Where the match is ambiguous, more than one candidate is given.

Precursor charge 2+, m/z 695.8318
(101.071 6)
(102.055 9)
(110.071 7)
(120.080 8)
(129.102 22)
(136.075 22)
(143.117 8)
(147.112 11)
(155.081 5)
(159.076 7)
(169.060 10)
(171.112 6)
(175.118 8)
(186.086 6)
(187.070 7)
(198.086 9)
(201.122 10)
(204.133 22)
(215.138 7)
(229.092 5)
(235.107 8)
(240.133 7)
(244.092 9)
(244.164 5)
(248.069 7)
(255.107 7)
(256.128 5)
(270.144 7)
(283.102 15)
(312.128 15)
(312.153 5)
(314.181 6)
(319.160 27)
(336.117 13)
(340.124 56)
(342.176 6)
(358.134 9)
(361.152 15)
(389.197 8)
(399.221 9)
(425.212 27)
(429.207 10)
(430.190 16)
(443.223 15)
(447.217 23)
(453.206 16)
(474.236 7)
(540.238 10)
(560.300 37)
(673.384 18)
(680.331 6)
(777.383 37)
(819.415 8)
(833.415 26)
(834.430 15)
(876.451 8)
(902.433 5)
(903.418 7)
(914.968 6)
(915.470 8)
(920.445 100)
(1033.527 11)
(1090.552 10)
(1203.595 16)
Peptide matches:
- EGGGGISC[+71.0371]VLQDGK (0.75)
Observed mass: 1389.649 Da
Matched peaks:
(101.071 6) "imm. Q"
(102.055 9) "a1+"
(110.071 7) "?"
(120.080 8) "?"
(129.102 22) "y1-H2O+"
(136.075 22) "?"
(143.117 8) "int(GI-CO)"
(147.112 11) "y1+"
(155.081 5) "?"
(159.076 7) "a2+"
(169.060 10) "b2-H2O+"
(171.112 6) "int(GI)"
(175.118 8) "?"
(186.086 6) "?"
(187.070 7) "b2+"
(198.086 9) "?"
(201.122 10) "int(IS)"
(204.133 22) "y2+"
(215.138 7) "?"
(229.092 5) "int(GGGG)"
(235.107 8) "?"
(240.133 7) "?"
(244.092 9) "b3+"
(244.164 5) "?"
(248.069 7) "?"
(255.107 7) "?"
(256.128 5) "?"
(270.144 7) "?"
(283.102 15) "b4-H2O+"
(312.128 15) "?"
(312.153 5) "?"
(314.181 6) "?"
(319.160 27) "y3+"
(336.117 13) "?"
(340.124 56) "b5-H2O+"
(342.176 6) "?"
(358.134 9) "b5+"
(361.152 15) "int(SC[+71.0371]V)"
(389.197 8) "?"
(399.221 9) "?"
(425.212 27) "?"
(429.207 10) "y4-H2O+"
(430.190 16) "y4-NH3+"
(443.223 15) "?"
(447.217 23) "y4+"
(453.206 16) "b6-H2O+"
(474.236 7) "int(ISC[+71.0371]V)"
(540.238 10) "b7-H2O+"
(560.300 37) "y5+"
(673.384 18) "?"
(680.331 6) "?"
(777.383 37) "?"
(819.415 8) "?"
(833.415 26) "y7+"
(834.430 15) "?"
(876.451 8) "?"
(902.433 5) "y8-H2O+"
(903.418 7) "y8-NH3+"
(914.968 6) "?"
(915.470 8) "?"
(920.445 100) "y8+"
(1033.527 11) "y9+"
(1090.552 10) "y10+"
(1203.595 16) "?"

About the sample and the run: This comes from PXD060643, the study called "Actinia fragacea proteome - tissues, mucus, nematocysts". The sample originates from Actinia fragacea. Experimental condition: extract: SDT buffer protein extract, trypsin digest. Cleavage enzyme: trypsin. Measured on Q Exactive HF (HCD).